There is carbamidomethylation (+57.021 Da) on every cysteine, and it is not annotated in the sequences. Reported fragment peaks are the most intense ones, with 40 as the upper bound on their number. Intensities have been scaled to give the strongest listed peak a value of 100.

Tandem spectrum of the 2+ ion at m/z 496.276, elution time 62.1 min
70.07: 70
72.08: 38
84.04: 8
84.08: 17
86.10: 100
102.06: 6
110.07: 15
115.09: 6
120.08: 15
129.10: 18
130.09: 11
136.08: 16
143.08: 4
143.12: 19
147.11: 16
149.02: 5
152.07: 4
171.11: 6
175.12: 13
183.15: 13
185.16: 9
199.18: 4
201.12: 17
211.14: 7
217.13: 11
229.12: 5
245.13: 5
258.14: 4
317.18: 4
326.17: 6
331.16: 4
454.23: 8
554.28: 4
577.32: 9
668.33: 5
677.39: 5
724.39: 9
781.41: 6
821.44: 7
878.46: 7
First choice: AVPFSTLEK
Probability correct: 0.99
Modified residues: none
Formula: C46H74N10O14
Matched intensity: 69%
Cleavages seen: 4 of 8
Organism: Schistosoma mansoni
Order not shown by the fragments: A1-V2, S5-E8
Annotation: L/I immonium (86.10), P immonium (70.07), V immonium (72.08), a2 (143.12), y1-18 (129.10), K-17 immonium (84.08), y1 (147.11), F immonium (120.08), internal PF-28 (217.13), y1-17 (130.09), y6 (724.39), y5 (577.32), E-18 immonium (84.04), y7 (821.44), E immonium (102.06), b2 (171.11), internal PF (245.13), y2-18 (258.14)

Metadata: Species of origin: Schistosoma mansoni. Conditions of this sample: material: male head; time: adult, 45 days after mouse infection; sex: male. Proteins were proteolysed with trypsin.